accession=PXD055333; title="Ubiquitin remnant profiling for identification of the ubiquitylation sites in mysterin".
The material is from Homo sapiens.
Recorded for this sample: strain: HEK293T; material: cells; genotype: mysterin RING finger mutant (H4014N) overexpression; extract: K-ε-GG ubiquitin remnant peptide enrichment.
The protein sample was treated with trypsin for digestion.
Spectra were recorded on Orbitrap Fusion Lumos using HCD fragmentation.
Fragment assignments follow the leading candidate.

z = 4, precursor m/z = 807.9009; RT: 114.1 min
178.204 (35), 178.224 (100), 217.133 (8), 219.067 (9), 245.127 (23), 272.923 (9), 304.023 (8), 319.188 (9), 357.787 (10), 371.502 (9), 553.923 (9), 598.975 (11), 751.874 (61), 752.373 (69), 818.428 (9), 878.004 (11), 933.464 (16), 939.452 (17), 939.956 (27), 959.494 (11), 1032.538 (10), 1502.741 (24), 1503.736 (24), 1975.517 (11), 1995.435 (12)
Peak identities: 959.494 -> y8+; 1502.741 -> y12+; 751.874 -> y12++; 939.452 -> y15++ +PFM; 933.464 -> b8+; 1032.538 -> b9+ +V; 752.373 -> y12++ 13C; 939.956 -> y15++ 13C; 1503.736 -> y12+ 13C
Sequence: SVVQQYLDVVGYPFMPPYWGLGFHLC[Carbamidomethyl]R
Confidence in the match: possible
Competing matches: none
Measured neutral mass: 3227.574 Da